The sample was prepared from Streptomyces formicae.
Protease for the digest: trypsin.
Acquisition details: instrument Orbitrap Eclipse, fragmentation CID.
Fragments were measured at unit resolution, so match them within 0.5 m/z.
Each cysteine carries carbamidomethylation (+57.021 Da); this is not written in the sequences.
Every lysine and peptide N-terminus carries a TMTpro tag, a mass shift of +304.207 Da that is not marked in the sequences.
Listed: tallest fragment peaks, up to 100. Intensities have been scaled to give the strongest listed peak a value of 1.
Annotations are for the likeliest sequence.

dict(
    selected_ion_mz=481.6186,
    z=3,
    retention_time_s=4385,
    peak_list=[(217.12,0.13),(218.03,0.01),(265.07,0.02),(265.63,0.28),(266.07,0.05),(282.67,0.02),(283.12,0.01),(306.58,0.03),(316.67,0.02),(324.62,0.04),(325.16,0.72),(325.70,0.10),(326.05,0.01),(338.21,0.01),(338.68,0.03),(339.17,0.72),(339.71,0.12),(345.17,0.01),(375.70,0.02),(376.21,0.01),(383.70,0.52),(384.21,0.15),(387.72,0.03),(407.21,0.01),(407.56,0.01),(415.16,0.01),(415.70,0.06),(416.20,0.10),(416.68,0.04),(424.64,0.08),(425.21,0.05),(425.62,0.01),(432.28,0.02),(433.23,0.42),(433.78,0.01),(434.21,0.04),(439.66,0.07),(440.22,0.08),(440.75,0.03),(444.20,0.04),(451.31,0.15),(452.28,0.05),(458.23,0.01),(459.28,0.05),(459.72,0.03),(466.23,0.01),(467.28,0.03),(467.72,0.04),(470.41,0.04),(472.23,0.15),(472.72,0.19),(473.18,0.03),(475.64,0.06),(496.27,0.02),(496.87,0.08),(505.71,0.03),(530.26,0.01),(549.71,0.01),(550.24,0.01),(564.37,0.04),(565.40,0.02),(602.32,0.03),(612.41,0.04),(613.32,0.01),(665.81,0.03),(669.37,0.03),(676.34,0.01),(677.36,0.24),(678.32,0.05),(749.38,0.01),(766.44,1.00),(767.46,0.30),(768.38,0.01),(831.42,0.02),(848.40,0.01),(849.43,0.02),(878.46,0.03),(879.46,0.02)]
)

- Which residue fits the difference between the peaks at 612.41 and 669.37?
  Gap 56.96: glycine (G), residue mass 57.02.

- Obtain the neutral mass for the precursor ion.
  First m/z − 1.00728, then × 3: 1441.834 Da.

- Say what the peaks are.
  - 612.41: y6
- 669.37: y7 +G
- 766.44: y8 +P
- 383.70: y8^2+
- 433.23: b1 +Q
- 217.12: b1^2+
- 265.63: b2^2+ +P
- 677.36: b3 +F
- 339.17: b3^2+
- 831.42: b5 +PG
- 416.20: b5^2+
- 613.32: y6 M+1
- 678.32: b3 M+1
- 767.46: y8 M+1

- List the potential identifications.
  QPFPGPGLGIR [very strong, 99%]